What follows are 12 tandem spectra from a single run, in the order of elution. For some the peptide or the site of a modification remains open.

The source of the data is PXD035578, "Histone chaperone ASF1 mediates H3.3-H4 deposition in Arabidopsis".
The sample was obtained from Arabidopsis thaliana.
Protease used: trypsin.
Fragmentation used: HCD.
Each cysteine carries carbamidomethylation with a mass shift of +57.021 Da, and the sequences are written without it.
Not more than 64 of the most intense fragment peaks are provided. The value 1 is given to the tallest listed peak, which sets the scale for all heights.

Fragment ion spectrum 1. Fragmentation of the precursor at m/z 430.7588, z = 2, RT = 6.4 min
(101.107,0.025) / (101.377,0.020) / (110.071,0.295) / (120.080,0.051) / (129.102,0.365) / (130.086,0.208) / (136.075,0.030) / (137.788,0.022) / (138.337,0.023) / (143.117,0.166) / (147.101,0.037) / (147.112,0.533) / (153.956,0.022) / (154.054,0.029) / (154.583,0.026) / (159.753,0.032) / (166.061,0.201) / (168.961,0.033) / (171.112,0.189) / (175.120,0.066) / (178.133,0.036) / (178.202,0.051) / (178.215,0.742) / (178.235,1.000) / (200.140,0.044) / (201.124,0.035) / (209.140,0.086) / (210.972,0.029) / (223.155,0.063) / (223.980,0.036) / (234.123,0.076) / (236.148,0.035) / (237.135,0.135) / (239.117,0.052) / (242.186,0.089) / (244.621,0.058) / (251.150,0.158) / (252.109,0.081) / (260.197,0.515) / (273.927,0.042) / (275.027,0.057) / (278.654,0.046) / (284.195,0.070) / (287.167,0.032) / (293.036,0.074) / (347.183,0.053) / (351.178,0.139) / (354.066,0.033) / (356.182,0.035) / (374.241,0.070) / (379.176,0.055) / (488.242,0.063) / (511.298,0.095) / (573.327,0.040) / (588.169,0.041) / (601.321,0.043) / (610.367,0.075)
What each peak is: y1 +K (147.112) | y2 +I (260.197) | y3 +N (374.241) | y4 +H (511.298) | y5 +V (610.367) | b2 +IH (251.150) | b5 +VHN (601.321) | y1-H2O (129.102) | y1-NH3 (130.086) | y2-H2O (242.186) | a2 (223.155) | a5 (573.327) | internal VHN (351.178) | imm(K) (101.107) | imm(H) (110.071)
Candidates, best first:
1. IHVHNIK (medium)

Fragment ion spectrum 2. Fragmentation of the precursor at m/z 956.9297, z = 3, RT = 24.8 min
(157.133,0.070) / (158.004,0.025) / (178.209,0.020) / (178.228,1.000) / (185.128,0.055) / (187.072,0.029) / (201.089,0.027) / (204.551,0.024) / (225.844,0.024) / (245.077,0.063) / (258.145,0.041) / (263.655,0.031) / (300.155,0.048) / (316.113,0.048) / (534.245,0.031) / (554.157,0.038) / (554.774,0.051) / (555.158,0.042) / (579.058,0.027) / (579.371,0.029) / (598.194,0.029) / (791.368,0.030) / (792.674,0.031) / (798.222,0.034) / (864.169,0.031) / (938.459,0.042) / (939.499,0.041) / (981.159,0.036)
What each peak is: nothing assigned
Candidates, best first: no reliable match

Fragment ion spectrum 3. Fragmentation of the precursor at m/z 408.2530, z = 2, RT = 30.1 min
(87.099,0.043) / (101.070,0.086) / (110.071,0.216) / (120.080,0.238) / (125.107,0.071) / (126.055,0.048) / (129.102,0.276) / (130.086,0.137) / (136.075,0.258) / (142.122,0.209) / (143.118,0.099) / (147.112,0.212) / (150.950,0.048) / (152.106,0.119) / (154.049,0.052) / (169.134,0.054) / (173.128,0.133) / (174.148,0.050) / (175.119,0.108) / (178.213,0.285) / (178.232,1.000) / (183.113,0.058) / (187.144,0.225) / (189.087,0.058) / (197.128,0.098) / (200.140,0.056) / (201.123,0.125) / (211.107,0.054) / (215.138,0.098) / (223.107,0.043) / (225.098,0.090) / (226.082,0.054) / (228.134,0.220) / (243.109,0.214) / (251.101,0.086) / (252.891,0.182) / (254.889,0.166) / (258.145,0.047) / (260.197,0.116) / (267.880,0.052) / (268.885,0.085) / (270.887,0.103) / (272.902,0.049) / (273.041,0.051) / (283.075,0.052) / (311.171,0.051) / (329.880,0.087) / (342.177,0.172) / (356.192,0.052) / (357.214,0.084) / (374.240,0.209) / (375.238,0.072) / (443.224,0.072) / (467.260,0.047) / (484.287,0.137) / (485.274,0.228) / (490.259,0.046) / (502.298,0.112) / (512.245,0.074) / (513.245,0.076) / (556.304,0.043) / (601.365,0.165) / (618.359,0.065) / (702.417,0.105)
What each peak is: y1 +K (147.112) | y2 +L (260.197) | y3 +N (374.240) | y4 +Q (502.298) | y5 +V (601.365) | y6 +T (702.417) | b2 +LT (215.138) | b5 +VQN (556.304) | y1-H2O (129.102) | y1-NH3 (130.086) | y3-NH3 (357.214) | y4-H2O (484.287) | y4-NH3 (485.274) | b2-H2O (197.128) | a2 (187.144) | internal VQN (342.177) | internal QNL (356.192) | internal TVQN (443.224) | imm(Q) (101.070)
Candidates, best first:
1. LTVQNLK (fairly high)

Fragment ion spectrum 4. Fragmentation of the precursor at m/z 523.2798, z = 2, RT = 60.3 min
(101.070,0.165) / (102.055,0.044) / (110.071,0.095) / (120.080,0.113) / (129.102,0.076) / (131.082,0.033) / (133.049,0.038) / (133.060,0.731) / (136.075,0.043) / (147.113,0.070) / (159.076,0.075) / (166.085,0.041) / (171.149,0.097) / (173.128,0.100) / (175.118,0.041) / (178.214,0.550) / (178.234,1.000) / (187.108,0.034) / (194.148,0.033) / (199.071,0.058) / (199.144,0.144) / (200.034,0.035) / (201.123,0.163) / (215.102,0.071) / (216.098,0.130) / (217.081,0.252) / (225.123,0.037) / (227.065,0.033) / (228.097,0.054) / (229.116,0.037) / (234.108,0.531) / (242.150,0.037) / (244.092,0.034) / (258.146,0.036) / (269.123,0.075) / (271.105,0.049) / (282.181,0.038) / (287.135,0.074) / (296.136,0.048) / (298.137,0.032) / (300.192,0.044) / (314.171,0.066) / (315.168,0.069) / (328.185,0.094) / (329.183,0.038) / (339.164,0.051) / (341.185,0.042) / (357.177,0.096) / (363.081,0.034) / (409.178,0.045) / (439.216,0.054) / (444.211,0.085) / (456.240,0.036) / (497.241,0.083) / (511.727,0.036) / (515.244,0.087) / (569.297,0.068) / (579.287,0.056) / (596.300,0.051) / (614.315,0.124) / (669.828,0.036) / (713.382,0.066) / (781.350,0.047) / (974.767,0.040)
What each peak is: y1 +K (147.113) | b2 +VS (187.108) | b3 +A (258.146) | b4 +A (329.183) | b6 +AD (515.244) | b7 +V (614.315) | y1-H2O (129.102) | b6-H2O (497.241) | b7-H2O (596.300)
Candidates, best first:
1. VSAAADVIDGK (low)

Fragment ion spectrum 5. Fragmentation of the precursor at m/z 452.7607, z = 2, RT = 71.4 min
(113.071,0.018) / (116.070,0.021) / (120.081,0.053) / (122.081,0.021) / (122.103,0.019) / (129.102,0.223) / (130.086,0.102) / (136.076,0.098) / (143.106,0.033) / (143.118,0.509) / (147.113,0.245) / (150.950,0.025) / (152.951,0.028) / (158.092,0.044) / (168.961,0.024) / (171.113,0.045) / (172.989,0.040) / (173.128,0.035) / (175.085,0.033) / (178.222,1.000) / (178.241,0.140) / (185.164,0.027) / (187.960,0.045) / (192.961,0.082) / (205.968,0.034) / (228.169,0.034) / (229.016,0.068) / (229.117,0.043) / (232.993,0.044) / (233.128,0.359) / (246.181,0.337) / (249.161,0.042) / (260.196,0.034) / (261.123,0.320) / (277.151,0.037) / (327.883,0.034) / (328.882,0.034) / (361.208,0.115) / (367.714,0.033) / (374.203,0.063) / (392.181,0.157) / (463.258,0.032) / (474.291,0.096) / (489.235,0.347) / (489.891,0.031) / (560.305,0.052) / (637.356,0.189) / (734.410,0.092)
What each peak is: y1 +K (147.113) | y2 +V (246.181) | y3 +D (361.208) | y4 +I (474.291) | y5 +Y (637.356) | y6 +P (734.410) | b2 +GL (171.113) | y1-H2O (129.102) | y1-NH3 (130.086) | y2-H2O (228.169) | a2 (143.118) | internal YID (392.181) | internal PYID (489.235) | imm(Y) (136.076)
Candidates, best first:
1. GLPYIDVK (high)

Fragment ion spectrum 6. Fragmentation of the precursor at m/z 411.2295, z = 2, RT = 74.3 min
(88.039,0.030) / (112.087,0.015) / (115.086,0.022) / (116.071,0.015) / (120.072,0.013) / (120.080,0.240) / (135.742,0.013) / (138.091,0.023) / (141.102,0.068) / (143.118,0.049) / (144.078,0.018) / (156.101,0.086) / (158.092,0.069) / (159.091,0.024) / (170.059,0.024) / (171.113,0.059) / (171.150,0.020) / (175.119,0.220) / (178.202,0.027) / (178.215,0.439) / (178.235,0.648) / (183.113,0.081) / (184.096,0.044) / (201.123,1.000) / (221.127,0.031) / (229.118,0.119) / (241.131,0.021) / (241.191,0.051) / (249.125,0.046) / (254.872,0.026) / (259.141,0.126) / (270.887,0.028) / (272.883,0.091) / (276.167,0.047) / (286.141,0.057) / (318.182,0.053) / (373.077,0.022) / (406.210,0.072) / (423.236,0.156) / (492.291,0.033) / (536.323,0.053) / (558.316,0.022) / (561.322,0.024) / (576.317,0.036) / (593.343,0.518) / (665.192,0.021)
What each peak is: y1 +R (175.119) | y2 +T (276.167) | y3 +F (423.236) | y4 +L (536.323) | y5 +G (593.343) | b2 +DL (229.118) | b3 +G (286.141) | y1-NH3 (158.092) | y2-NH3 (259.141) | y3-NH3 (406.210) | y5-NH3 (576.317) | a1 (88.039) | a2 (201.123) | internal LG-CO (143.118) | internal LG (171.113) | internal FT-CO (221.127) | internal FT (249.125) | internal GLF (318.182) | imm(R-NH3) (112.087) | imm(F) (120.080)
Candidates, best first:
1. DLGLFTR (medium)

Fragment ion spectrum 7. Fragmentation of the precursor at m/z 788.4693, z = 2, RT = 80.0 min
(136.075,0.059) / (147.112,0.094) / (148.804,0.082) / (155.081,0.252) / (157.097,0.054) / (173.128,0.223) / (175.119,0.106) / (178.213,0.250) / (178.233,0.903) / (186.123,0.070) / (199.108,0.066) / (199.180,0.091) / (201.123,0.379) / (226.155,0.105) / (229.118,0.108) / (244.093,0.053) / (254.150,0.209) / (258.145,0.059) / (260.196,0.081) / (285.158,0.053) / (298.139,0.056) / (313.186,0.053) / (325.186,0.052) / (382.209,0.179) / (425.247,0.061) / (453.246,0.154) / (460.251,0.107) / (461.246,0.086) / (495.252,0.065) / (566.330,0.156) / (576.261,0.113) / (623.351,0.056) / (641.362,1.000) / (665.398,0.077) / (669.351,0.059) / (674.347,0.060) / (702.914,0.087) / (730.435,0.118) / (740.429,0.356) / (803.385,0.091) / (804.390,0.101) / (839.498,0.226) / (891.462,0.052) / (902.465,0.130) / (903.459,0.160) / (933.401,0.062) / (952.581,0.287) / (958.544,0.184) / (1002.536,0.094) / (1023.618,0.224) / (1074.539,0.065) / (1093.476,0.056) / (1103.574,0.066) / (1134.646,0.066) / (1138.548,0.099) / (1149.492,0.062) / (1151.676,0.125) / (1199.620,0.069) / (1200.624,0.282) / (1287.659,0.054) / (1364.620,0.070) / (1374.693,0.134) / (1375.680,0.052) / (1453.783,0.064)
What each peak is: nothing assigned
Candidates, best first: unidentified

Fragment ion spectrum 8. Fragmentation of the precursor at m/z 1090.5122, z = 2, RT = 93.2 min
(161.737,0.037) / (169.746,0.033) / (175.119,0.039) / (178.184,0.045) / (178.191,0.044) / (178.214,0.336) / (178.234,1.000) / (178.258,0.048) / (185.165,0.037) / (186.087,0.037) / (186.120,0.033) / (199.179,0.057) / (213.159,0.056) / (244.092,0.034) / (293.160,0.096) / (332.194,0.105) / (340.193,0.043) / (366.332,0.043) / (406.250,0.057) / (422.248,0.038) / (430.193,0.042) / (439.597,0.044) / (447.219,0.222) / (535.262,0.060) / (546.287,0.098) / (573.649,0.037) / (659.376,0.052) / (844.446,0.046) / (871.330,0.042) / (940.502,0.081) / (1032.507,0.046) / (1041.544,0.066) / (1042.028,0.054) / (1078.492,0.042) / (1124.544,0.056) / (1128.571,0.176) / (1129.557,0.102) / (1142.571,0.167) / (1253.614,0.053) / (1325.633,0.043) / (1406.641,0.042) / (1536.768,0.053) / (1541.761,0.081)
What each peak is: nothing assigned
Candidates, best first: unassigned

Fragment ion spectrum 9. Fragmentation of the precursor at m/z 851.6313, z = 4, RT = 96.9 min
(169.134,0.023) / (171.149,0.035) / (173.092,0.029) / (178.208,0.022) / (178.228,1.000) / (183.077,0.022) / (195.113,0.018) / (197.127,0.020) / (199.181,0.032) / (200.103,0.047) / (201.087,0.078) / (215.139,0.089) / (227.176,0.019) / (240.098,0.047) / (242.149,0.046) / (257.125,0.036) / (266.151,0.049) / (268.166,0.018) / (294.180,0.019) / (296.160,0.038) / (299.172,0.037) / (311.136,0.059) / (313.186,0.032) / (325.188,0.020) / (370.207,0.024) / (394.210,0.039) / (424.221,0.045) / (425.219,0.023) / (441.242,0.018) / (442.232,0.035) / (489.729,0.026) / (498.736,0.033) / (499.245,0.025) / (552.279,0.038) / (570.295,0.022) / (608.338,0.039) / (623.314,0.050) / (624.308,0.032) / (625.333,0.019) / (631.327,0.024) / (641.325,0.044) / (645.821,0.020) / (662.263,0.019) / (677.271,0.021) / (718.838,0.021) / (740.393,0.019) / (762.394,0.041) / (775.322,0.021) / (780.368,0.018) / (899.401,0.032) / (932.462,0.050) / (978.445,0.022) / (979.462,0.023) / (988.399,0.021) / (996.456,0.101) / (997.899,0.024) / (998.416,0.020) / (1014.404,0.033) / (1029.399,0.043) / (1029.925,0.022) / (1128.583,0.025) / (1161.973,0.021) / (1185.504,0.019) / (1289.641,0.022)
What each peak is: nothing assigned
Candidates, best first: unassigned

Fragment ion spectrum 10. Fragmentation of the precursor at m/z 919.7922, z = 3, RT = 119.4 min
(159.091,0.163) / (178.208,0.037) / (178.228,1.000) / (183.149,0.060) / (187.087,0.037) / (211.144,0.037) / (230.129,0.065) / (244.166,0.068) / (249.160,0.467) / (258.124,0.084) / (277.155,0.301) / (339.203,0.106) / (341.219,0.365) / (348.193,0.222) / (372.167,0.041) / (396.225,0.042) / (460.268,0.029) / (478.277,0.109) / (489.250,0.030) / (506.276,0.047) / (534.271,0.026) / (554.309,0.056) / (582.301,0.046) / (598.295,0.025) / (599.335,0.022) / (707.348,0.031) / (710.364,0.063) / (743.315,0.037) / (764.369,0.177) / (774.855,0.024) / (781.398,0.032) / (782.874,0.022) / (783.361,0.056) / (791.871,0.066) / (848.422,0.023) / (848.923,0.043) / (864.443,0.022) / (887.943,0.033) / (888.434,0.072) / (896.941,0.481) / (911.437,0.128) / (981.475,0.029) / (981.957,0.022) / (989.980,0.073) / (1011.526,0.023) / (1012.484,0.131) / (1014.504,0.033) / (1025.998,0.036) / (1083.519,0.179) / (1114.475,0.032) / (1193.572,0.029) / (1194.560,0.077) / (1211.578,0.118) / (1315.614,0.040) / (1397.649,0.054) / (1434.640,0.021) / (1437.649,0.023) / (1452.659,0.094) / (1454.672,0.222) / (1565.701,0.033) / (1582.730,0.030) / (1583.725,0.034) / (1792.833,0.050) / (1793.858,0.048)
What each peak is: nothing assigned
Candidates, best first: not identified

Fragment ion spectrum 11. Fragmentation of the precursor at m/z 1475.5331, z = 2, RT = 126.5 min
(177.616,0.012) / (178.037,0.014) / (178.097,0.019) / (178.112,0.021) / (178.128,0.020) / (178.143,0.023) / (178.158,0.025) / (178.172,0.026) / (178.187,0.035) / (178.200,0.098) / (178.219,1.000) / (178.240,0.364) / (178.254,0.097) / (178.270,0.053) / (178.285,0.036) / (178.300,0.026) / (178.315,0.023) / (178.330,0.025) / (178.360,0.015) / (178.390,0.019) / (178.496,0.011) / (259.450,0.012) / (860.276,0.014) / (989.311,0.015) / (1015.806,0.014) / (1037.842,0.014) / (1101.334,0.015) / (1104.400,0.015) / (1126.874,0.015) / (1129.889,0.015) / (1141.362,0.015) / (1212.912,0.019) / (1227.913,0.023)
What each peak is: nothing assigned
Candidates, best first: unknown

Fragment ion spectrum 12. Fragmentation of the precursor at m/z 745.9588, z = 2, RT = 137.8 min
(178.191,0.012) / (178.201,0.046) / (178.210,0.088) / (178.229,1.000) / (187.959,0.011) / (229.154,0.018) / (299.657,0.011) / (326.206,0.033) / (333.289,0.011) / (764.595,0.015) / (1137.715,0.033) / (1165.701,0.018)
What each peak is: y2 +PL (229.154) | y3 +P (326.206) | b10 (1165.701) | a10 (1137.715)
Candidates, best first:
1. VRSPVIITWLPPL (low)